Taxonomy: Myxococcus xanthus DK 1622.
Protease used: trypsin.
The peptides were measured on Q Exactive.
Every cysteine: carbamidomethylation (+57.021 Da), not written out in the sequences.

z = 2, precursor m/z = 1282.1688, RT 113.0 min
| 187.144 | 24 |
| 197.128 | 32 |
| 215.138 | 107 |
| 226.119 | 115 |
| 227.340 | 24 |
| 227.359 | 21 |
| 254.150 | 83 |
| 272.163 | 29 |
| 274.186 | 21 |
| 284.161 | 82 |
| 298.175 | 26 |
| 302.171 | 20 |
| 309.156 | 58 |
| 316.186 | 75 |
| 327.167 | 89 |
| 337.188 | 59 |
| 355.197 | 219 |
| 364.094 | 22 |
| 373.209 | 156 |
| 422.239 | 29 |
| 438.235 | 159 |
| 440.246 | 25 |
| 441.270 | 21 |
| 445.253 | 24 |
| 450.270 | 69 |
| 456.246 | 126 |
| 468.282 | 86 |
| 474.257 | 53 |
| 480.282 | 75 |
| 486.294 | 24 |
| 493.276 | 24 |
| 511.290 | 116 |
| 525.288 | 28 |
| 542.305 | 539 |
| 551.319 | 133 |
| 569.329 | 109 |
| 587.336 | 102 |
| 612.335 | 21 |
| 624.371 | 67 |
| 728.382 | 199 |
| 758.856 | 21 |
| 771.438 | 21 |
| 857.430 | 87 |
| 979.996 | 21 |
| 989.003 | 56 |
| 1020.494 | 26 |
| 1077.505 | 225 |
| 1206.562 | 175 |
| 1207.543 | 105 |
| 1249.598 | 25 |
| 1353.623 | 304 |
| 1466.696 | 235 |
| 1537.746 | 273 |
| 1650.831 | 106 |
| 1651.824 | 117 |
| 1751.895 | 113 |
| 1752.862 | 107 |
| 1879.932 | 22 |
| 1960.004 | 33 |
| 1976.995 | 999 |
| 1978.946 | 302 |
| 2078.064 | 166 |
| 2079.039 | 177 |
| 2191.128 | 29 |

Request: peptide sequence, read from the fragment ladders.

The precursor has m/z 1282.1688 and charge 2+, which gives a neutral mass of 2562.323 Da.

Starting from water plus a proton (19.018), the y series reads from the C-terminus:
y2 274.186: +255.168 = a gap, perhaps R + V
y4 445.253: +171.067 = a gap, perhaps G + N
y5 542.305: +97.052 = P
y6 728.382: +186.077 = W
y7 857.430: +129.048 = E
y8 1020.494: +163.064 = Y
y9 1077.505: +57.011 = G
y10 1206.562: +129.057 = E
y11 1353.623: +147.061 = F
y12 1466.696: +113.073 = L/I
y13 1537.746: +71.050 = A
y14 1650.831: +113.085 = L/I
y15 1751.895: +101.064 = T
y17 1976.995: +225.100 = a gap, perhaps P + Q
y19 2191.128: +214.133 = a gap, perhaps L/I + T
Beyond the last y ion, up to the whole peptide (MH+): 372.20 = a gap of unknown composition

b series, read from the N-terminus, beginning at a proton (1.007):
b 272.163: +271.156 = a gap of unknown composition
b 373.209: +101.046 = T
b 486.294: +113.085 = L/I
b 587.336: +101.042 = T

Together the steps give [271.156]TLT[225.100]TLALFEGYEWP[171.067][255.168], with each open stretch written as its mass. L is written for L/I.

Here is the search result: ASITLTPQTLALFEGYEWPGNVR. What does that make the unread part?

271.156 = ASI (calculated 271.153)
225.100 = PQ (calculated 225.111)
171.067 = GN (calculated 171.064)
255.168 = VR (calculated 255.170)
Calculated mass 2562.312 Da; observed 2562.323 Da.

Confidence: 99%
Marked peaks:
mz,ion
187.14,internal-IT-CO
197.13,internal-IT-H2O
215.14,internal-IT
226.12,internal-PQ
254.15,b3-H2O
272.16,b3
274.19,y2
284.16,internal-SIT-H2O
298.18,internal-TLT-H2O
302.17,internal-SIT
309.16,internal-TPQ-H2O
316.19,internal-TLT
327.17,internal-TPQ
355.20,b4-H2O
373.21,b4
445.25,y4
468.28,b5-H2O
486.29,b5
511.29,internal-PQTLA
525.29,y5-NH3
542.31,y5
569.33,b6-H2O
587.34,b6
624.37,internal-PQTLAL
728.38,y6
857.43,y7
980.00,y17-H2O^2
989.00,y17^2
1020.49,y8
1077.51,y9
1206.56,y10
1353.62,y11
1466.70,y12
1537.75,y13
1650.83,y14
1651.82,y14 M+1
1751.90,y15
1879.93,y16
1977.00,y17
2078.06,y18
2191.13,y19